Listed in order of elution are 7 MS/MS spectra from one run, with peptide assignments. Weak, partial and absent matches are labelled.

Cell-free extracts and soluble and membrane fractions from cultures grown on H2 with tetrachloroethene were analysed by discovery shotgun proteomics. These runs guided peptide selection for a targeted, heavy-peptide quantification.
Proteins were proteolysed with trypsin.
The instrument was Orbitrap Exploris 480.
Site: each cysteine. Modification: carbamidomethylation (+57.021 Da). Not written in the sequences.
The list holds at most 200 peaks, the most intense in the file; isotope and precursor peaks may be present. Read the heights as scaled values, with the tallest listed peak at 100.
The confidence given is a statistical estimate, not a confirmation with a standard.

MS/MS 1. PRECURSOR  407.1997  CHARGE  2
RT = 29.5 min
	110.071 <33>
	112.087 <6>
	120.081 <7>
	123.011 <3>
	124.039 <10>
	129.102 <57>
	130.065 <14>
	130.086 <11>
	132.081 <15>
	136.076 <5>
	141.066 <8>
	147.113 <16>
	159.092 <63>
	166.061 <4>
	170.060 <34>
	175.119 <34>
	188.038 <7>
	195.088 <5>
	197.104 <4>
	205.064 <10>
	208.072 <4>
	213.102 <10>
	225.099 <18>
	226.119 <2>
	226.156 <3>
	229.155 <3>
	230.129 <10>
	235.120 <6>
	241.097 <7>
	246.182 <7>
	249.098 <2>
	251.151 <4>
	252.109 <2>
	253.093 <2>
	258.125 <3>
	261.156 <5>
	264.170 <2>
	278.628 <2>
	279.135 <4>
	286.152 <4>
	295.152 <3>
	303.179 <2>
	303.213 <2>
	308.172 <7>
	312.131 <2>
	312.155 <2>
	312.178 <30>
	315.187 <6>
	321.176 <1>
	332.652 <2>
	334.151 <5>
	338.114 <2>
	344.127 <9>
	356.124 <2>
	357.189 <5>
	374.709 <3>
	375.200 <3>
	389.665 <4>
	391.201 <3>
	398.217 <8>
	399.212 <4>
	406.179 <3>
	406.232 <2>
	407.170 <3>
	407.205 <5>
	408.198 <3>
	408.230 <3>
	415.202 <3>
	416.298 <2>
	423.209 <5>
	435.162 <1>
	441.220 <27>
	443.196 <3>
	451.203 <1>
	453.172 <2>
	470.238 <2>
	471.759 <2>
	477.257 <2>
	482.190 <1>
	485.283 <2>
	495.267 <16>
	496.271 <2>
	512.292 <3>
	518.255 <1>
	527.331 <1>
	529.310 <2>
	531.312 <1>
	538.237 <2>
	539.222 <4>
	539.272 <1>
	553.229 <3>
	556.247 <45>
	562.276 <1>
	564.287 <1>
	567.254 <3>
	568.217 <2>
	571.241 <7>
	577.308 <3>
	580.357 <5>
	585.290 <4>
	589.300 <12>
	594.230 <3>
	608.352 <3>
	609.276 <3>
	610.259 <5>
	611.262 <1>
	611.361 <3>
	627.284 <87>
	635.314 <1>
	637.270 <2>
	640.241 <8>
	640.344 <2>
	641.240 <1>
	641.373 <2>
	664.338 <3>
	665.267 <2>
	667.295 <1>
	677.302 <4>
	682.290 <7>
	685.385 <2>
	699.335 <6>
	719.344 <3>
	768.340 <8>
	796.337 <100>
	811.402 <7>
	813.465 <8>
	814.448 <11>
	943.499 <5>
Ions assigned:
m/z 147.11: y(1) +K
m/z 246.18: y(2) +V
m/z 589.30: y(5) +PMD
m/z 295.15: y(5)²⁺
m/z 225.10: b(2) +SH
m/z 568.22: b(5) +PMD
m/z 667.30: b(6) +V
m/z 334.15: b(6)²⁺
m/z 129.10: y(1)-H2O
m/z 130.09: y(1)-NH3
m/z 229.16: y(2)-NH3
m/z 286.15: y(5)-H2O²⁺
m/z 197.10: a(2)
m/z 110.07: H immonium
Proposed peptides:
- SHPMDVK, 50%

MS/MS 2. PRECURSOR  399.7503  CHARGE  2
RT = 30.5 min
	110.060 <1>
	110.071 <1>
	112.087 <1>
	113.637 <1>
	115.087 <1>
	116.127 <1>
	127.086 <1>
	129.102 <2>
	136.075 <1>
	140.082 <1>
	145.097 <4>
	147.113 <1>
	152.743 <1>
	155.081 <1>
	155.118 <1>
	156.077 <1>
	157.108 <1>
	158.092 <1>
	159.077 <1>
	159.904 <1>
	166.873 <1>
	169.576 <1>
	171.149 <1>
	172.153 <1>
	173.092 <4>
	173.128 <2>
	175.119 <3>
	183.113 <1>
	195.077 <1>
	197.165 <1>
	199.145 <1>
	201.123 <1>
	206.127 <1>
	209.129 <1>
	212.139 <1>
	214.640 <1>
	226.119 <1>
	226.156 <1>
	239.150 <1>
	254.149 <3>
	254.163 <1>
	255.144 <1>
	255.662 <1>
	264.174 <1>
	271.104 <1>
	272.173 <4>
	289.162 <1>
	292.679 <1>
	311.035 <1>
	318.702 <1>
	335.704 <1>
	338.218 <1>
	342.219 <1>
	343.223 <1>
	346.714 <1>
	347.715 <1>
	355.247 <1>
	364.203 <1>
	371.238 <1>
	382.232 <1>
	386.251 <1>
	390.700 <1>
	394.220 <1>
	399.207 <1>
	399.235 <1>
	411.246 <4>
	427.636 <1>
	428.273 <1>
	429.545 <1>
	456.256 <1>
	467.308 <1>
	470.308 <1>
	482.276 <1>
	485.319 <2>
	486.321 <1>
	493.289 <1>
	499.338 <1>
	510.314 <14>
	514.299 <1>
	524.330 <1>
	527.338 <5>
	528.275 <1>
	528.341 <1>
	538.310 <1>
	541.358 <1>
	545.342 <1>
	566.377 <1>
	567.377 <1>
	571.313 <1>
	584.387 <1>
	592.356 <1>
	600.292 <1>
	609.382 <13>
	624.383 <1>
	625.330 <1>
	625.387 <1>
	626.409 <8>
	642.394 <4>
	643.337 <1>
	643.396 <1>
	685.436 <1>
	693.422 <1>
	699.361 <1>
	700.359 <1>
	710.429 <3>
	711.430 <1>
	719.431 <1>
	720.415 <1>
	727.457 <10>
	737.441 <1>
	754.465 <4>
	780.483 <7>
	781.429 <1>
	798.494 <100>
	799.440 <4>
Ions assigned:
m/z 175.12: y(1) +R
m/z 272.17: y(2) +P
m/z 428.27: y(3) +R
m/z 626.41: y(5) +VV
m/z 727.46: y(6) +T
m/z 173.09: b(2) +AT
m/z 624.38: b(6)
m/z 157.11: y(1)-H2O
m/z 158.09: y(1)-NH3
m/z 254.16: y(2)-H2O
m/z 255.14: y(2)-NH3
m/z 411.25: y(3)-NH3
m/z 510.31: y(4)-NH3
m/z 255.66: y(4)-NH3²⁺
m/z 609.38: y(5)-NH3
m/z 710.43: y(6)-NH3
m/z 155.08: b(2)-H2O
m/z 254.15: b(3)-H2O
m/z 145.10: a(2)
m/z 798.49: parent
m/z 355.25: int(VVR)
m/z 112.09: R-NH3 immonium
m/z 625.39: b(6) iso1
m/z 711.43: y(6)-NH3 iso1
Proposed peptides:
- ATVVRPR, 99%

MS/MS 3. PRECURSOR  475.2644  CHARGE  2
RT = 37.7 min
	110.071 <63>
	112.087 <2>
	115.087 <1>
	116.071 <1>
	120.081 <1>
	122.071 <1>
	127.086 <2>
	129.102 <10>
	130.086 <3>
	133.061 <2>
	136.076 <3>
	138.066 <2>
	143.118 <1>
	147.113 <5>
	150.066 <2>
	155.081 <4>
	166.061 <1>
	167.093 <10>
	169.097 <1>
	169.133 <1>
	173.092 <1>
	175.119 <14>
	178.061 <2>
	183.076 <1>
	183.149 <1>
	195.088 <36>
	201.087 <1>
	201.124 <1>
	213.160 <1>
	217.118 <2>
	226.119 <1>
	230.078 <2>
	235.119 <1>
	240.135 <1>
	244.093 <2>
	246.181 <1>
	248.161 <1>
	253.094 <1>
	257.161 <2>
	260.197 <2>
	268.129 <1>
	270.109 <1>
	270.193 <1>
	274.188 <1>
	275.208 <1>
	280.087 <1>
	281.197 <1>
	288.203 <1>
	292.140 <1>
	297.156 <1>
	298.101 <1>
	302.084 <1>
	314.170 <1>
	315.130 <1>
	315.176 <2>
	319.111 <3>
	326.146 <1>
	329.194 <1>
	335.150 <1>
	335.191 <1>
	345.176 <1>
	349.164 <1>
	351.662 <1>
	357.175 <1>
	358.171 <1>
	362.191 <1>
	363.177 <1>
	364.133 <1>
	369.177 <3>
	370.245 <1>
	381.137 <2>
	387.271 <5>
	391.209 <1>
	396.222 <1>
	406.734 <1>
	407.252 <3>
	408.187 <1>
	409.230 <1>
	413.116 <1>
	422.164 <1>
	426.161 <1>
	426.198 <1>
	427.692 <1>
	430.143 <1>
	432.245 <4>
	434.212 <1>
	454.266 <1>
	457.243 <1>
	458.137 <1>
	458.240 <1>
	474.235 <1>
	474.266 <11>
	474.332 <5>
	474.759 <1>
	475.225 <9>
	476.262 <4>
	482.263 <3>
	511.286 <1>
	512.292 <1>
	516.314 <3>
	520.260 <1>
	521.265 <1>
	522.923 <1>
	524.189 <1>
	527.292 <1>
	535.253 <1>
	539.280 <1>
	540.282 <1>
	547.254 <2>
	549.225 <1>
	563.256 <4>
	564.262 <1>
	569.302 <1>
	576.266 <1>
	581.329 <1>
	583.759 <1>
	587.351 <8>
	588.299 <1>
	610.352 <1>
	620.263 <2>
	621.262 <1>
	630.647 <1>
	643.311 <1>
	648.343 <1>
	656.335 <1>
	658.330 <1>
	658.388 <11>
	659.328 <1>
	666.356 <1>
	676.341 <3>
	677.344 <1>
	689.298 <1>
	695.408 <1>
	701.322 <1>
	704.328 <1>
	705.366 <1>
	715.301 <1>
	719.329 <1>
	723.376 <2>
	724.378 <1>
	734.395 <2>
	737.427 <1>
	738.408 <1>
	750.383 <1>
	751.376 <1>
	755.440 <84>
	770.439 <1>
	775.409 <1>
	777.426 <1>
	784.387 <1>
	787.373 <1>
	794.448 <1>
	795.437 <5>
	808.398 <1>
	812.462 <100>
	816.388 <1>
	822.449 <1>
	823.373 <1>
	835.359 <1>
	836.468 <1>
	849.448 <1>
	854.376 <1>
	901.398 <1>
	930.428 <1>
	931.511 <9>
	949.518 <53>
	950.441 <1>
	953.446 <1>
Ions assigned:
m/z 175.12: y(1) +R
m/z 274.19: y(2) +V
m/z 387.27: y(3) +I
m/z 516.31: y(4) +E
m/z 587.35: y(5) +A
m/z 658.39: y(6) +A
m/z 755.44: y(7) +P
m/z 812.46: y(8) +G
m/z 406.73: y(8)²⁺
m/z 195.09: b(2) +HG
m/z 292.14: b(3) +P
m/z 363.18: b(4) +A
m/z 434.21: b(5) +A
m/z 563.26: b(6) +E
m/z 676.34: b(7) +I
m/z 775.41: b(8) +V
m/z 257.16: y(2)-NH3
m/z 370.25: y(3)-NH3
m/z 737.43: y(7)-H2O
m/z 738.41: y(7)-NH3
m/z 794.45: y(8)-H2O
m/z 795.44: y(8)-NH3
m/z 658.33: b(7)-H2O
m/z 167.09: a(2)
m/z 648.34: a(7)
m/z 949.52: parent
m/z 127.09: int(GP-CO)
m/z 155.08: int(GP)
m/z 169.10: int(PA)
m/z 173.09: int(AE-CO)
m/z 183.08: int(AE-H2O)
m/z 201.09: int(AE)
m/z 213.16: int(IV)
m/z 226.12: int(GPA)
m/z 240.14: int(PAA)
m/z 297.16: int(GPAA)
m/z 314.17: int(AEI)
m/z 369.18: int(PAAE)
m/z 482.26: int(PAAEI)
m/z 581.33: int(PAAEIV)
m/z 110.07: H immonium
m/z 112.09: R-NH3 immonium
m/z 564.26: b(6) iso1
m/z 659.33: b(7)-H2O iso1
m/z 677.34: b(7) iso1
Proposed peptides:
- HGPAAEIVR, 99%

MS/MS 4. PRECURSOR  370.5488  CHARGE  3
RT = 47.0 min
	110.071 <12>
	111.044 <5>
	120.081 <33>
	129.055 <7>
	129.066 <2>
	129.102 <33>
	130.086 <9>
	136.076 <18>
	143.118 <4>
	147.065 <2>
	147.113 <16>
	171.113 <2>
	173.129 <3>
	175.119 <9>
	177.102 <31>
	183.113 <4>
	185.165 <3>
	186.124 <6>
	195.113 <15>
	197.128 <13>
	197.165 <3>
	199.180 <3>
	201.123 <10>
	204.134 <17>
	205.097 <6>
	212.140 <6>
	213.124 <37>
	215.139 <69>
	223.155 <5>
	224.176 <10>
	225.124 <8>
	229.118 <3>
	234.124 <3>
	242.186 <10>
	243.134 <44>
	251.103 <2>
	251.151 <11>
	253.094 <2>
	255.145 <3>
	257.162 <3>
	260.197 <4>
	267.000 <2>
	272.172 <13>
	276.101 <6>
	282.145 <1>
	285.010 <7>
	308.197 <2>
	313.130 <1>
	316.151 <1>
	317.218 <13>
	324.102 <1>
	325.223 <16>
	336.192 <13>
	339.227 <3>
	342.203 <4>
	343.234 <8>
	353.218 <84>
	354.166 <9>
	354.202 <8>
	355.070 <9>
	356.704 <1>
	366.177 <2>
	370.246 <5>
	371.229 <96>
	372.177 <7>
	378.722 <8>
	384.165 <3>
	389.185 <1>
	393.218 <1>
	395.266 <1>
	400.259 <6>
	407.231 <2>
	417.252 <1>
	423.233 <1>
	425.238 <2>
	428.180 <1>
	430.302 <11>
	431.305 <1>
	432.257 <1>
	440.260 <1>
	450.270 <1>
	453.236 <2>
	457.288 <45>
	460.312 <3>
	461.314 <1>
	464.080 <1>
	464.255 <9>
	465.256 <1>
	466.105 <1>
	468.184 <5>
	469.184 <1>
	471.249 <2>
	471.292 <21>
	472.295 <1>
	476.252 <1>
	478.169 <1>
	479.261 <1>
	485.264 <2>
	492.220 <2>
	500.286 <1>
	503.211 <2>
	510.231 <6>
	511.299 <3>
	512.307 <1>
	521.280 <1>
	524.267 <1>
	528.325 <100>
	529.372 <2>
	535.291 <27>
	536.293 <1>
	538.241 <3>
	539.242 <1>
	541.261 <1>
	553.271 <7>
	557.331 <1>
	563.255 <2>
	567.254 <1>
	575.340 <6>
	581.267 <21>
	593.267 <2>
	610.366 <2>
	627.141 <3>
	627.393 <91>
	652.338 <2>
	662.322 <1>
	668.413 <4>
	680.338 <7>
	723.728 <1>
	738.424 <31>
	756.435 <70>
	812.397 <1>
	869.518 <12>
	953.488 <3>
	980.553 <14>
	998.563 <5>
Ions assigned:
m/z 147.11: y(1) +K
m/z 204.13: y(2) +G
m/z 317.22: y(3) +L
m/z 430.30: y(4) +L
m/z 529.37: y(5) +V
m/z 251.15: b(2) +LH
m/z 366.18: b(3) +D
m/z 510.23: b(5) +SG
m/z 581.27: b(6) +A
m/z 680.34: b(7) +V
m/z 129.10: y(1)-H2O
m/z 130.09: y(1)-NH3
m/z 186.12: y(2)-H2O
m/z 492.22: b(5)-H2O
m/z 563.26: b(6)-H2O
m/z 662.32: b(7)-H2O
m/z 223.16: a(2)
m/z 553.27: a(6)
m/z 652.34: a(7)
m/z 110.07: H immonium
m/z 431.31: y(4) iso1
Proposed peptides:
- LHDSGAVLLGK, 90%

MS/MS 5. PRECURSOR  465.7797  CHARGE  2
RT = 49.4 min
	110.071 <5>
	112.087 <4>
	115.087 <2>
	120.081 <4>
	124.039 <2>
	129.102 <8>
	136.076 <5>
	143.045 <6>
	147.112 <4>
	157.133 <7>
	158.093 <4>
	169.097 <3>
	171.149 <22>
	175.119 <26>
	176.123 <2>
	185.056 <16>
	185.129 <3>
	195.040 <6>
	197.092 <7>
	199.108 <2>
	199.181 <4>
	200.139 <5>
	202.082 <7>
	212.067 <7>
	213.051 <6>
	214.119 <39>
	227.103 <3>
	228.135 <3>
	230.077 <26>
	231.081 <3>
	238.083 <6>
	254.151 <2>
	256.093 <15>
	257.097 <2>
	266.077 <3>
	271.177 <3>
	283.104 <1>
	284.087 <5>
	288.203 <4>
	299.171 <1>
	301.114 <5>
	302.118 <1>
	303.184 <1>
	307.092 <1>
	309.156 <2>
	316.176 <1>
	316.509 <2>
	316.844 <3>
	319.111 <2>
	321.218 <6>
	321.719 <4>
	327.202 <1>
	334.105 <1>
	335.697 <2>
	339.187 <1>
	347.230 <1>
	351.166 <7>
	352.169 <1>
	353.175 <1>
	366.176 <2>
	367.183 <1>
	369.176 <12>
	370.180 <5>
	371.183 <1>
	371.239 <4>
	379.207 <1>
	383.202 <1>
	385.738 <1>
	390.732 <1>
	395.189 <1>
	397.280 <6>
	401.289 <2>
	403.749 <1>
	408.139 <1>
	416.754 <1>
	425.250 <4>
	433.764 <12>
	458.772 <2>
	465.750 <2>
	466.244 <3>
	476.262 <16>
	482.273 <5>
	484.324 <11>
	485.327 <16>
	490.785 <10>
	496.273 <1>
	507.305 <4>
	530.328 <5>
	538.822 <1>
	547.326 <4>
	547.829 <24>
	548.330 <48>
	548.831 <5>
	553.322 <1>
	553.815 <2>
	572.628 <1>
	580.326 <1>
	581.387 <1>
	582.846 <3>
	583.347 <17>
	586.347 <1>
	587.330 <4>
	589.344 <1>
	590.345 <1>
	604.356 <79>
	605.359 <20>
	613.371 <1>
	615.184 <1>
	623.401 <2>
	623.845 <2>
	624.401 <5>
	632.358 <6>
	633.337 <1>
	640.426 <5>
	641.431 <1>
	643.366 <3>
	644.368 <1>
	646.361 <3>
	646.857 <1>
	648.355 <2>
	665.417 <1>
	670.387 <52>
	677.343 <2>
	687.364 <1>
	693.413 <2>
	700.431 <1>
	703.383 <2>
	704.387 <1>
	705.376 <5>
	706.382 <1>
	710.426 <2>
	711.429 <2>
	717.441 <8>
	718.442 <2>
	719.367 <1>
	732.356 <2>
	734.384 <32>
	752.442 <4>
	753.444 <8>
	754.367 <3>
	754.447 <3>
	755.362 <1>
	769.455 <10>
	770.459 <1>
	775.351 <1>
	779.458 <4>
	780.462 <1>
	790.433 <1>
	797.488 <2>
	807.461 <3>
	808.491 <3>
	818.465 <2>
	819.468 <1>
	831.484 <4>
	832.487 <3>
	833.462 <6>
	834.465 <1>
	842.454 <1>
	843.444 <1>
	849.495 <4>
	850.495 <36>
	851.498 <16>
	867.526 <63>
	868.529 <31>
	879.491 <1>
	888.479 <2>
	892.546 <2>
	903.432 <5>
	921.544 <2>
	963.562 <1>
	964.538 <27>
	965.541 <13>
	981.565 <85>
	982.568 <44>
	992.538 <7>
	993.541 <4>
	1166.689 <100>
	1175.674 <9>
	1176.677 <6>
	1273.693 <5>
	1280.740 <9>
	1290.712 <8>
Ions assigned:
m/z 147.11: y(1) +K
m/z 507.31: y(4) +GFR
m/z 604.36: y(5) +P
m/z 717.44: y(6) +I
m/z 831.48: y(7) +N
m/z 214.12: b(2) +VN
m/z 327.20: b(3) +I
m/z 129.10: y(1)-H2O
m/z 587.33: y(5)-NH3
m/z 197.09: b(2)-NH3
m/z 112.09: R-NH3 immonium
m/z 120.08: F immonium
m/z 605.36: y(5) iso1
m/z 718.44: y(6) iso1
m/z 832.49: y(7) iso1
Proposed peptides:
- VNIPGFRK, 90%

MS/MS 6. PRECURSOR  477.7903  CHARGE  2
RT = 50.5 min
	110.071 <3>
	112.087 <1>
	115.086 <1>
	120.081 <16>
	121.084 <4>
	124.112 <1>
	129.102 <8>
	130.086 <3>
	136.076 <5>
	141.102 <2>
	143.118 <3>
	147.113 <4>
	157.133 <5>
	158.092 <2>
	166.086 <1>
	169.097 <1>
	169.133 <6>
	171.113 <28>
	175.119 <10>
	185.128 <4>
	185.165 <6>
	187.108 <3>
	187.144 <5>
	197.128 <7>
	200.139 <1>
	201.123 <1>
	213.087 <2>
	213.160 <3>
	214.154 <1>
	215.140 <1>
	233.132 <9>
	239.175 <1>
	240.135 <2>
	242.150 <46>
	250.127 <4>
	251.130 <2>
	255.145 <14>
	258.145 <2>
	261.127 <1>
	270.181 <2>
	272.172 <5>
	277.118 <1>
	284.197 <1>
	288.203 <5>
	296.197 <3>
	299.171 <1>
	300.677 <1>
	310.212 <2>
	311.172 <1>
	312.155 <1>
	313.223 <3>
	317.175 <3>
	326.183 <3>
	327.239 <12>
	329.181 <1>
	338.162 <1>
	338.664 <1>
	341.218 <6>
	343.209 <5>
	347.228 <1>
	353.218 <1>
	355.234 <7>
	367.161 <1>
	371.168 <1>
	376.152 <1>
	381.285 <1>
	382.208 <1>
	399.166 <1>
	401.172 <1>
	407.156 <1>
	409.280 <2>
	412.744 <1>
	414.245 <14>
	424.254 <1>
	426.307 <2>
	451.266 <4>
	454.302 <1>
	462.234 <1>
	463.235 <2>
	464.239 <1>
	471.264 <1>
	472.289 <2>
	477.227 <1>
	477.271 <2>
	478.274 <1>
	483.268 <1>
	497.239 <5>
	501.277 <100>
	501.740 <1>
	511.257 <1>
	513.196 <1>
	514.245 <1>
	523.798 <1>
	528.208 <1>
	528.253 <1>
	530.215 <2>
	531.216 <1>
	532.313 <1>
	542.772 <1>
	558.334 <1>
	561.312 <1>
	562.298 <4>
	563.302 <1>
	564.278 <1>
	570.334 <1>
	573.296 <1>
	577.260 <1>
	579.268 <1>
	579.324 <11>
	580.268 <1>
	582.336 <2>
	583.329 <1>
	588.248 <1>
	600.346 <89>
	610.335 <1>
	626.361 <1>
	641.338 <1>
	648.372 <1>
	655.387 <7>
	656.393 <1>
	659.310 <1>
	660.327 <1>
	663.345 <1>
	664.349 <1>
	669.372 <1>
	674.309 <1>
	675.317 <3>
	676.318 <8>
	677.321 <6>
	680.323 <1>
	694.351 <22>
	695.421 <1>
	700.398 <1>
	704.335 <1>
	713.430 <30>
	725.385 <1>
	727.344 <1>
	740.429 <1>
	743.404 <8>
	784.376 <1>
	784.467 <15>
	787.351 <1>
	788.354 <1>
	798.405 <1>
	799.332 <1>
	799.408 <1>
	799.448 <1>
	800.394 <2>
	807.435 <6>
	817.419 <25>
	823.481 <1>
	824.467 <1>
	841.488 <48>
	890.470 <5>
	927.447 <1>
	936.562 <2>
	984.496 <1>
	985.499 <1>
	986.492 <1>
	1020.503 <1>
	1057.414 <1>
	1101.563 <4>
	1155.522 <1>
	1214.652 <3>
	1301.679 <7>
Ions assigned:
m/z 175.12: y(1) +R
m/z 272.17: y(2) +P
m/z 343.21: y(3) +A
m/z 414.25: y(4) +A
m/z 501.28: y(5) +S
m/z 600.35: y(6) +V
m/z 300.68: y(6)²⁺
m/z 713.43: y(7) +L
m/z 784.47: y(8) +A
m/z 841.49: y(9) +G
m/z 171.11: b(2) +LG
m/z 242.15: b(3) +A
m/z 355.23: b(4) +L
m/z 454.30: b(5) +V
m/z 158.09: y(1)-NH3
m/z 255.15: y(2)-NH3
m/z 326.18: y(3)-NH3
m/z 483.27: y(5)-H2O
m/z 582.34: y(6)-H2O
m/z 695.42: y(7)-H2O
m/z 823.48: y(9)-H2O
m/z 824.47: y(9)-NH3
m/z 143.12: a(2)
m/z 214.15: a(3)
m/z 327.24: a(4)
m/z 426.31: a(5)
m/z 141.10: int(AP-CO)
m/z 157.13: int(AL-CO)
m/z 169.10: int(AP)
m/z 185.13: int(AL)
m/z 185.17: int(LV-CO)
m/z 187.11: int(VS)
m/z 213.16: int(LV)
m/z 240.14: int(AAP)
m/z 258.15: int(VSA)
m/z 284.20: int(ALV)
m/z 329.18: int(VSAA)
m/z 341.22: int(GALV)
m/z 112.09: R-NH3 immonium
Proposed peptides:
- LGALVSAAPR, 99%
Looks chimeric with: M[+15.9949]LDQYLR/2 at m/z 477.74, with b(2) 261.13, y(2) 288.20, b(3) 376.15, y(3) 451.27, y(4) 579.32, y(5) 694.35, y(6) 807.44

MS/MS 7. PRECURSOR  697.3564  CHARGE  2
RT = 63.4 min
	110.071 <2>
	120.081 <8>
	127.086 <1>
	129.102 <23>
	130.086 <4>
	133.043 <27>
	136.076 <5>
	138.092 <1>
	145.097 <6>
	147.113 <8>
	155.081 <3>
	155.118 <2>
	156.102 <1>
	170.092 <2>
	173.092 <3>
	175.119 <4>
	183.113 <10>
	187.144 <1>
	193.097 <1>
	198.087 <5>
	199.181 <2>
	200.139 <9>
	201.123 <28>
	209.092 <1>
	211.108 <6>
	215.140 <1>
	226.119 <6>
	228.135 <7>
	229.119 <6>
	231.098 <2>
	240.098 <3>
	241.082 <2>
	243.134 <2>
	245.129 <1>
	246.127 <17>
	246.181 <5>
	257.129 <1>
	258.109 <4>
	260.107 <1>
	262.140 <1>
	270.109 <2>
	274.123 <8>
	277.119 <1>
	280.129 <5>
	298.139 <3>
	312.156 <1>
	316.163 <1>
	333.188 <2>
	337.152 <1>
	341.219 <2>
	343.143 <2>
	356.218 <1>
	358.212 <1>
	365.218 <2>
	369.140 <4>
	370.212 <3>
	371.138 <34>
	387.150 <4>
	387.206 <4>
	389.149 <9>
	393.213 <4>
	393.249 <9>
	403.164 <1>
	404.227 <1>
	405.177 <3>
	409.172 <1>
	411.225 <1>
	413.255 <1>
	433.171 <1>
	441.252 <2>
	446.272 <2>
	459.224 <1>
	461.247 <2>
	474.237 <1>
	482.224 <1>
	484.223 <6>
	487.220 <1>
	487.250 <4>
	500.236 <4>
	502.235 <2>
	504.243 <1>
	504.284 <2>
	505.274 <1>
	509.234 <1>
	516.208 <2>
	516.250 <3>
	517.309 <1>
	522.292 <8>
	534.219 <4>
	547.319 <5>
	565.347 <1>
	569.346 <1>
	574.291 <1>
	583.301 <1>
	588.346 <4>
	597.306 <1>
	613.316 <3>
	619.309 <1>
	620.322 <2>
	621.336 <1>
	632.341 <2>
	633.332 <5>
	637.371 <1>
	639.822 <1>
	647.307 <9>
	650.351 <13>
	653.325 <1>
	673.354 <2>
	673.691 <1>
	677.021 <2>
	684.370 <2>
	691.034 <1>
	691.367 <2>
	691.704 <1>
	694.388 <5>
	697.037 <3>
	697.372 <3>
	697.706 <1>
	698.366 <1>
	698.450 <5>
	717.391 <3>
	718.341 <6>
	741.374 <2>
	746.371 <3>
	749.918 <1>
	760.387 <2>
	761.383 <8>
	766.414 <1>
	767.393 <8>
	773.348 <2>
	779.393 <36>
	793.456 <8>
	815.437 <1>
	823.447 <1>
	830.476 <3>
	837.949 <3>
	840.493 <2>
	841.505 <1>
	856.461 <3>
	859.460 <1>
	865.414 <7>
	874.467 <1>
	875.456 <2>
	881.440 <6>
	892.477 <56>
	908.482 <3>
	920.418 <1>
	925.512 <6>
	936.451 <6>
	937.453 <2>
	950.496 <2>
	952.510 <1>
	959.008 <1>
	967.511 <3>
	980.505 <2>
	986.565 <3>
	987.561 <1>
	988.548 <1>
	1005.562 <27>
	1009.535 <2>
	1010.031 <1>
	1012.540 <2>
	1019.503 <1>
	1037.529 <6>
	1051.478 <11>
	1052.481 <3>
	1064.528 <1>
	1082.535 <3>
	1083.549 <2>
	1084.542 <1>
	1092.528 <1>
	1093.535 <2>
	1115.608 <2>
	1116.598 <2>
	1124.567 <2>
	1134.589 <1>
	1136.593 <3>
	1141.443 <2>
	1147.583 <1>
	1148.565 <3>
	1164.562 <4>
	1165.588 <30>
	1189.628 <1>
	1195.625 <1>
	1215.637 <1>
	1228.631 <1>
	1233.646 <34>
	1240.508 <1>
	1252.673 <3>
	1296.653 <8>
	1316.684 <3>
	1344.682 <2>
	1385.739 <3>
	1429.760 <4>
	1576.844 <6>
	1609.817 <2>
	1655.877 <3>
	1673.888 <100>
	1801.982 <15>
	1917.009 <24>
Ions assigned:
m/z 147.11: y(1) +K
m/z 246.18: y(2) +V
m/z 393.25: y(3) +F
m/z 522.29: y(4) +E
m/z 650.35: y(5) +Q
m/z 779.39: y(6) +E
m/z 892.48: y(7) +L
m/z 1005.56: y(8) +L
m/z 1165.59: y(9) +C
m/z 583.30: y(9)²⁺
m/z 229.12: b(2) +EV
m/z 389.15: b(3) +C
m/z 502.24: b(4) +L
m/z 129.10: y(1)-H2O
m/z 130.09: y(1)-NH3
m/z 504.28: y(4)-H2O
m/z 632.34: y(5)-H2O
m/z 761.38: y(6)-H2O
m/z 874.47: y(7)-H2O
m/z 875.46: y(7)-NH3
m/z 1147.58: y(9)-H2O
m/z 1148.57: y(9)-NH3
m/z 574.29: y(9)-H2O²⁺
m/z 211.11: b(2)-H2O
m/z 371.14: b(3)-H2O
m/z 484.22: b(4)-H2O
m/z 597.31: b(5)-H2O
m/z 201.12: a(2)
m/z 474.24: a(4)
m/z 356.22: int(LLE)
m/z 369.14: int(EQE-H2O)
m/z 387.15: int(EQE)
m/z 387.21: int(CLL)
m/z 405.18: int(QEF)
m/z 500.24: int(LEQE)
m/z 504.24: int(QEFV)
m/z 516.25: int(CLLE)
m/z 534.22: int(EQEF)
m/z 120.08: F immonium
m/z 133.04: C(cam) immonium
Proposed peptides:
- EVCLLEQEFVK, 99%
Looks chimeric with: NLLDAFAGESQAR/2 at m/z 696.35, with y(1) 175.12, b(2) 228.14, b(3) 341.22, y(4) 461.25, y(6) 647.31, y(8) 865.41, y(9) 936.45, y(10) 1051.48, y(11) 1164.56